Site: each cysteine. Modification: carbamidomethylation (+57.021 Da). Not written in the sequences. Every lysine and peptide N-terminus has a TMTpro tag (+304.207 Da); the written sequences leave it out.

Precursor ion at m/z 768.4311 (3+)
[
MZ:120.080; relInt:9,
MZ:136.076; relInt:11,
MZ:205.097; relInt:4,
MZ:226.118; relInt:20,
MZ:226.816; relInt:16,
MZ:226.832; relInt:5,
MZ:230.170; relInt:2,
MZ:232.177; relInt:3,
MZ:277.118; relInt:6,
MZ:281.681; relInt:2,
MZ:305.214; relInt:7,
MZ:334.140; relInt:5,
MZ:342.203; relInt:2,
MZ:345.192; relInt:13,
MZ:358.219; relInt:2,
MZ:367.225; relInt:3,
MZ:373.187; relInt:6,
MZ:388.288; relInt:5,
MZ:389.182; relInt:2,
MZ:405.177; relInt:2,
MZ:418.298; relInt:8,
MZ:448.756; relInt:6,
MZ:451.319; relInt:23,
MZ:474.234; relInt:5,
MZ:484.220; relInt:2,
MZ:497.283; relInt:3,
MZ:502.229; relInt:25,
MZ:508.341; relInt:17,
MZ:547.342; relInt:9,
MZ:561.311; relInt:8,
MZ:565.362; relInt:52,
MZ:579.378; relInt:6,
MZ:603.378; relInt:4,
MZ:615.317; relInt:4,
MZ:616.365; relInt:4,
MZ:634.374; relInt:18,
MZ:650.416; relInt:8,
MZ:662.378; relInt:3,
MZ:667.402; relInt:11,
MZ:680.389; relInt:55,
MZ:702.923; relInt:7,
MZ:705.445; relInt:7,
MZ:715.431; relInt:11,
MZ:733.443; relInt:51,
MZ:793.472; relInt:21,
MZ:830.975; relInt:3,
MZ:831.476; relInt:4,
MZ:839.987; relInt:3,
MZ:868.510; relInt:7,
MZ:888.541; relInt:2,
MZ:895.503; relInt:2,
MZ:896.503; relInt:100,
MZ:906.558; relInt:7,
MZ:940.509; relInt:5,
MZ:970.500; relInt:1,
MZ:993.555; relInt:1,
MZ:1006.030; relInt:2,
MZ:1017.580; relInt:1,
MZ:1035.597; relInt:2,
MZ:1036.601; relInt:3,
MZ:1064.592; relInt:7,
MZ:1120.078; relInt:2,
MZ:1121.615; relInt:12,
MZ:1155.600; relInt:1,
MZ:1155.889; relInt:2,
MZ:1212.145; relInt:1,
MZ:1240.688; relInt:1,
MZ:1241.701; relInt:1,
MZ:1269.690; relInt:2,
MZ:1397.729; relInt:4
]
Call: LESVYPAGFELLDGGK (confident, 99%)
Modifications: only the fixed ones
Chemical formula: C94[13C]14H169N19[15N]4O31
Precursor error: +0.4 ppm
Matched intensity: 79%
Bonds covered: 15 of 15
What each peak is:
y_1 451.319
y_2 508.341
y_3 565.362
y_4 680.389
y_5 793.472
y_6 906.558
y_7 1035.597
b_1 418.298
b_2 547.342
b_3 634.374
b_4 733.443
b_5 896.503
b_6 993.555
b_7 1064.592
b_8 1121.615
b_10 1397.729
y_4-H2O 662.378
y_6-H2O 888.541
y_7-H2O 1017.580
b_3-H2O 616.365
b_4-H2O 715.431
a_4 705.445
a_5 868.510
a_7 1036.601
int GF 205.097
int PAG 226.118
int FE 277.118
int GFE 334.140
int LLD 342.203
int PAGF 373.187
int YPAG 389.182
int AGFE 405.177
int PAGFE 502.229
int PAGFEL 615.317
F immonium 120.080
Y immonium 136.076
whole tag 305.214

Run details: Digested with trypsin. Instrument: Orbitrap Fusion Lumos.